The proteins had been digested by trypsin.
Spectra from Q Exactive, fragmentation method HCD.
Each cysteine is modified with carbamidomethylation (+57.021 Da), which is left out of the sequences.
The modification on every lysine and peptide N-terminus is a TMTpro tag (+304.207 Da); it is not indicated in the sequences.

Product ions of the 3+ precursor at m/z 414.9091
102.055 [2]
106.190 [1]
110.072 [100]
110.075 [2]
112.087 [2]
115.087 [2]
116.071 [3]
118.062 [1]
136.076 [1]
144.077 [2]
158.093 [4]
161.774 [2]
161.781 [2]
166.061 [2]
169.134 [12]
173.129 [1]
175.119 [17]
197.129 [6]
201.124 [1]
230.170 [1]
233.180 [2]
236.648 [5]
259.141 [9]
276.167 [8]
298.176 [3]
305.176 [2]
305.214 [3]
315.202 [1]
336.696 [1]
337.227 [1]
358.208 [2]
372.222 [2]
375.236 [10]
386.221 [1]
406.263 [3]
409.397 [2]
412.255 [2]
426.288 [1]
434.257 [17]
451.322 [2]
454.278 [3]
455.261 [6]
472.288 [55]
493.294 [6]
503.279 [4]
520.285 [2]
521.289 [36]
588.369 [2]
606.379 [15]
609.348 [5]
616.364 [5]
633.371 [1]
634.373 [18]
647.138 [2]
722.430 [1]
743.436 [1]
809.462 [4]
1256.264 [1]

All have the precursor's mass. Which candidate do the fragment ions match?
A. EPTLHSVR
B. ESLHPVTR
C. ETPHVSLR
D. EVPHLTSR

Best fit: B
Matched b and y ions by option: 3 for A, 13 for B, 4 for C and 3 for D.

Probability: 99%
Ions assigned: 102.055 [E immonium], 110.072 [H immonium], 112.087 [R-NH3 immonium], 158.093 [y1-NH3], 169.134 [int(PV-CO)], 173.129 [int(SL-CO)], 175.119 [y1], 197.129 [int(PV)], 201.124 [int(SL)], 236.648 [y4 2+], 259.141 [y2-NH3], 276.167 [y2], 298.176 [int(PVT)], 305.176 [y5 2+], 305.214 [cleaved tag], 358.208 [y3-NH3], 375.236 [y3], 386.221 [b4 2+], 406.263 [a1], 434.257 [b1], 454.278 [y4-H2O], 455.261 [y4-NH3], 472.288 [y4], 493.294 [a2], 503.279 [b2-H2O], 521.289 [b2], 606.379 [a3], 609.348 [y5], 616.364 [b3-H2O], 634.373 [b3], 722.430 [y6], 809.462 [y7]